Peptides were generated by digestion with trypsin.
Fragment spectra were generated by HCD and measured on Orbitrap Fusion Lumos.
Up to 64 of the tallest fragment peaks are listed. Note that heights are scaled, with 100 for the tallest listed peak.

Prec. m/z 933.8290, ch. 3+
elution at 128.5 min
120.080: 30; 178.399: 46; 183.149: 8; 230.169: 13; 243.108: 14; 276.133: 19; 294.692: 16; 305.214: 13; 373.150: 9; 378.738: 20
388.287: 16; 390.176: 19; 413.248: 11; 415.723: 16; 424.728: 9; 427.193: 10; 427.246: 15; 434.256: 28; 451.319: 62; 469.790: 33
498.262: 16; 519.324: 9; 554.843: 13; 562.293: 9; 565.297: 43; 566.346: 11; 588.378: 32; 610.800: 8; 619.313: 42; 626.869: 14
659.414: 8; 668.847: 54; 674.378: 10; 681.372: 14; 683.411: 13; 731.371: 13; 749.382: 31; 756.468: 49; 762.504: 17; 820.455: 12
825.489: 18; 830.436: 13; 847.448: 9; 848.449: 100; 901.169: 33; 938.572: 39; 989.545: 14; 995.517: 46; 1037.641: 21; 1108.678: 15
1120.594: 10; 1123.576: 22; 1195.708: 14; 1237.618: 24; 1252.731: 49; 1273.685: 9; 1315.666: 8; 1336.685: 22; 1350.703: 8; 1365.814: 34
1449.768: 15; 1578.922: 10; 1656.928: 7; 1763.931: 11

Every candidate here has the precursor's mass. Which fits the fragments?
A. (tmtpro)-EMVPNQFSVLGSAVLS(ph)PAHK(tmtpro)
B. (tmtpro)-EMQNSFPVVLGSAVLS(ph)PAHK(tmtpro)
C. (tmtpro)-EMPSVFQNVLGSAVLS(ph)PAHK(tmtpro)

Answer: C
b and y ions matched in the spectrum: 13 for A, 13 for B and 17 for C.

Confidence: 0.99
Peak identities: F immonium at 120.080, int(QN) at 243.108, int(FQ) at 276.133, y2++ at 294.692, tag ion at 305.214, y4++ at 378.738, int(FQN) at 390.176, y5-H3PO4++ at 413.248, b1+ at 434.256, y1+ at 451.319, y6-H3PO4++ at 469.790, y7-H3PO4++ at 519.324, y8-H3PO4++ at 554.843, b2+ at 565.297, y2+ at 588.378, y10-H3PO4++ at 626.869, y3+ at 659.414, y11-H3PO4++ at 683.411, b4-H2O+ at 731.371, b4+ at 749.382, y4+ at 756.468, a5+ at 820.455, y5-H3PO4+ at 825.489, b5-H2O+ at 830.436, b5+ at 848.449, parent-H3PO4+++ at 901.169, y6-H3PO4+ at 938.572, b6+ at 995.517, y7-H3PO4+ at 1037.641, y8-H3PO4+ at 1108.678, b7+ at 1123.576, y9-H3PO4+ at 1195.708, b8+ at 1237.618, y10-H3PO4+ at 1252.731, b9+ at 1336.685, y10+ at 1350.703, y11-H3PO4+ at 1365.814, b10+ at 1449.768, y13-H3PO4+ at 1578.922, b14+ at 1763.931